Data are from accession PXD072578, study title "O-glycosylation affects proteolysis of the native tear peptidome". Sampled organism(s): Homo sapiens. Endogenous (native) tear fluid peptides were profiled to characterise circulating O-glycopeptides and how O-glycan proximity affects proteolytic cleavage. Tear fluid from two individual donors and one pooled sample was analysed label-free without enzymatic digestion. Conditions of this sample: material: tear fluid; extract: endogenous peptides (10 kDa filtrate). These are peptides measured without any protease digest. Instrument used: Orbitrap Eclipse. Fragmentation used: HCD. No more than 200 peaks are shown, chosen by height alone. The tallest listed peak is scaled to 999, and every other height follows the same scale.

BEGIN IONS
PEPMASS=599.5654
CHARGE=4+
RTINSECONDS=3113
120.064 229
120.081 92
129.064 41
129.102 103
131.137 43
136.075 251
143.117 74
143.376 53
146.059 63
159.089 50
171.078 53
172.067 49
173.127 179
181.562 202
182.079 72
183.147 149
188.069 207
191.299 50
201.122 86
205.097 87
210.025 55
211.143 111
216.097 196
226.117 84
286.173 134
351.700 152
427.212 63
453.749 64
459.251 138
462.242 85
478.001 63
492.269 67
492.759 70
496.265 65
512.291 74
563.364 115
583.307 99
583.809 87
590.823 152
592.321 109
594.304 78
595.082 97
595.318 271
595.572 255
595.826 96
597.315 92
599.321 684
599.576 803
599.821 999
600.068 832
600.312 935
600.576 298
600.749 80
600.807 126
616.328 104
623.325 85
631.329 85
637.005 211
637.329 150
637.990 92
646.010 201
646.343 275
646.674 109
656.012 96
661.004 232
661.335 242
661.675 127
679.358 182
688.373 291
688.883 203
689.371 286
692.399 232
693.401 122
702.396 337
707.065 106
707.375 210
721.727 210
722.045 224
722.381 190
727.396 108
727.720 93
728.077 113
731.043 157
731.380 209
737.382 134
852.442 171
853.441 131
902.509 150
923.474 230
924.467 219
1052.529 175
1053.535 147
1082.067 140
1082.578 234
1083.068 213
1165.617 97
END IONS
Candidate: TNLKKC[+57.0215]STSPLLEAC[+57.0215]EFLRK
Probability correct: 0.90
Lower-ranked matches: none close
Modified residues: carbamidomethylation on C6 and carbamidomethylation on C15
Formula: C103H175N29O32S2
Calculated mass: 2394.2399 Da
Mass error: -3.1 ppm
Matched intensity: 23%
Bonds covered: 8 of 19
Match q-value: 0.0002
Neutral mass: 2394.232 Da
Ions assigned: 688.373 = y11^2, 595.318 = precursor-NH3^4, 595.572 = precursor-NH3^4 isotope, 1082.578 = y18-NH3^2 isotope, 692.399 = y5, 923.474 = y7, 216.097 = b2, 679.358 = y11-H2O^2, 1052.529 = y8, 852.442 = y6, 1053.535 = y8 isotope, 1082.067 = y18-NH3^2, 459.251 = y11^3, 853.441 = y6 isotope, 693.401 = y5 isotope, 563.364 = y4, 727.396 = y18^3, 129.102 = y1-H2O, 583.307 = y9^2, 1165.617 = y9, 595.826 = precursor-NH3^4 2nd isotope, 120.081 = imm(F), 583.809 = y9^2 isotope, 462.242 = y7^2, 631.329 = y10-NH3^2